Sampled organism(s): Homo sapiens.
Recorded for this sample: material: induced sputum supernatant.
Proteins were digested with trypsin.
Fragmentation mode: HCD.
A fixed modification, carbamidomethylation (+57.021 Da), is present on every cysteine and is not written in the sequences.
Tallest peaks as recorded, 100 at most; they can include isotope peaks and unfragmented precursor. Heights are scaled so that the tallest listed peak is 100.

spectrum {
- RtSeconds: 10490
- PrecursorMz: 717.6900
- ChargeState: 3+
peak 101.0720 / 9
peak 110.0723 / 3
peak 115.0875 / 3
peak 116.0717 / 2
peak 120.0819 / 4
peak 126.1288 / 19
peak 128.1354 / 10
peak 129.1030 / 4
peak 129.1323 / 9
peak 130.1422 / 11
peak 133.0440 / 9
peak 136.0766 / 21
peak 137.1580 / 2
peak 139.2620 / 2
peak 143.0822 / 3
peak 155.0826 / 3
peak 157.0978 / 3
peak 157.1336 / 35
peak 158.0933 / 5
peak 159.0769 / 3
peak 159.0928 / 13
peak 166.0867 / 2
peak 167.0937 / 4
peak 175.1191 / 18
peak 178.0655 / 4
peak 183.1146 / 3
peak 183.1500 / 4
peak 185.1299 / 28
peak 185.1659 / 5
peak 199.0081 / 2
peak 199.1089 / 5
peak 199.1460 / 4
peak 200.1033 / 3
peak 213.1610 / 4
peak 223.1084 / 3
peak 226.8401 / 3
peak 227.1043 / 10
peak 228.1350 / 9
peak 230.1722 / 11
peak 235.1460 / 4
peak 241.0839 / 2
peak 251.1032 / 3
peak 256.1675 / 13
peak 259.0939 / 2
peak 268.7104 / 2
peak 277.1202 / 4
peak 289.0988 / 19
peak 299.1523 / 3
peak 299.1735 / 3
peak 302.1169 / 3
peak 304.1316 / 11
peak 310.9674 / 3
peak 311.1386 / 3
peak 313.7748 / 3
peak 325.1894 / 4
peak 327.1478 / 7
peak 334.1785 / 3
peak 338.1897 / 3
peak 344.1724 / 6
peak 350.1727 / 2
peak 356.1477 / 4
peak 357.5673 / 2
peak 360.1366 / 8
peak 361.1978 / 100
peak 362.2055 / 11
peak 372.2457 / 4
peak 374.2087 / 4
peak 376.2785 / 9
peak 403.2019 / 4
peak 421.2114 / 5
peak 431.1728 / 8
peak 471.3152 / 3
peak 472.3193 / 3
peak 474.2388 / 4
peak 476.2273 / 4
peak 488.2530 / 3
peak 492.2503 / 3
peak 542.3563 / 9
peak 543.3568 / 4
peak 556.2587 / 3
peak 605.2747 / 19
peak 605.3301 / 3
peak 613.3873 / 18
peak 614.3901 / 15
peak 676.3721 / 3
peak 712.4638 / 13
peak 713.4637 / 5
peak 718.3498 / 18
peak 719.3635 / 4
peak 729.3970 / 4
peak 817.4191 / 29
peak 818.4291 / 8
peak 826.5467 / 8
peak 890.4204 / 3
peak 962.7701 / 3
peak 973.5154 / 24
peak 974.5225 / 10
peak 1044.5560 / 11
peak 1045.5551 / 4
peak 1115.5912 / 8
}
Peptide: ALASYVAACQ(+0.98)AAGVVIEDWR, 85%; else ALASYVAACQAAGVVIEDWR at M+1, 15%
The extra dalton could be deamidation or an isotope peak.
Modified residues: deamidation on Q10
Elemental formula: C95H147N25O30S
Theoretical neutral mass: 2150.0466 Da
Mass error: +0.7 ppm
Backbone bonds with an ion: 12 of 19
Protein: IgGFc-binding protein (FCGBP, Q9Y6R7)
Order not shown by the fragments: A1-L2, S4-V6, A8-Q10, G13-V14, V15-I16
Matched peaks for the leading candidate: internal AA-CO (115.0875), internal GV-CO (129.1030), imm C(cam) (133.0440), imm Y (136.0766), internal AA (143.0822), internal GV (157.0978), a2 (157.1336), y1-NH3 (158.0933), internal AS (159.0769), imm W (159.0928), y1 (175.1191), b2 (185.1299), internal VI-CO (185.1659), internal VV (199.1460), internal AAG (200.1033), internal VI (213.1610), internal SY-CO (223.1084), internal AGV (228.1350), internal SY (251.1032), b3 (256.1675), internal AAGV (299.1735), internal DW (302.1169), b4-H2O (325.1894), internal YVA (334.1785), y2-NH3 (344.1724), internal SYV (350.1727), y2 (361.1978), internal ASYV (421.2114), y3 (476.2273), b5-H2O (488.2530), y4 (605.2747), b6 (605.3301), b7 (676.3721), b8-H2O (729.3970), y6 (817.4191), y6 M+1 (818.4291), y8 (973.5154), y8 M+1 (974.5225), y9 (1044.5560), y9 M+1 (1045.5551), y10 (1115.5912)